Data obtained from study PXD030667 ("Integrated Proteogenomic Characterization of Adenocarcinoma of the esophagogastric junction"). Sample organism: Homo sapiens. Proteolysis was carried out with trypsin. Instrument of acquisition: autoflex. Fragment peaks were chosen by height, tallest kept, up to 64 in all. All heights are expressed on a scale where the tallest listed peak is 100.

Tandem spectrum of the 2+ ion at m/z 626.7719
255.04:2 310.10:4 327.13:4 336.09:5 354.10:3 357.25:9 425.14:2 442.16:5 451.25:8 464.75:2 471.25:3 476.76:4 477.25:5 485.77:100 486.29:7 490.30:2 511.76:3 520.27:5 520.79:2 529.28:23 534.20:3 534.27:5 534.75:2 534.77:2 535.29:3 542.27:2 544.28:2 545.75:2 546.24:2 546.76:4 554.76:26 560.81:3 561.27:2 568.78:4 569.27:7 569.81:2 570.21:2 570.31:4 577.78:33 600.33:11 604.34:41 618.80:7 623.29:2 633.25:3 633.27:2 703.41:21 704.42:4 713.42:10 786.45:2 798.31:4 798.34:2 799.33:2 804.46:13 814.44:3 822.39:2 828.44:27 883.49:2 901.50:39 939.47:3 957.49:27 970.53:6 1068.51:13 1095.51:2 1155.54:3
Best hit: S(+79.97)QEDLNEPIK
Assignment confidence: high
PTMs: phosphorylation on S1 | Monoisotopic mass: 1251.5384 Da | Matched intensity: 28% | Bond coverage: 6 of 9 | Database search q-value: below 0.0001 | Protein: CLIP-associating protein 1 (CLASP1, Q7Z460) | Residues: 1196-1205 | Residues whose order the peaks leave open: S1-Q2, P8-K10
Peak labels: 357.25 (y3); 486.29 (y4); 600.33 (y5); 713.42 (y6); 828.44 (y7); 957.49 (y8); 939.47 (y8-H2O); 1068.51 (y9-NH3); 534.27 (y9-H2O²⁺); 534.77 (y9-NH3²⁺); 327.13 (b3-H3PO4); 442.16 (b4-H3PO4); 577.78 (p-H3PO4²⁺)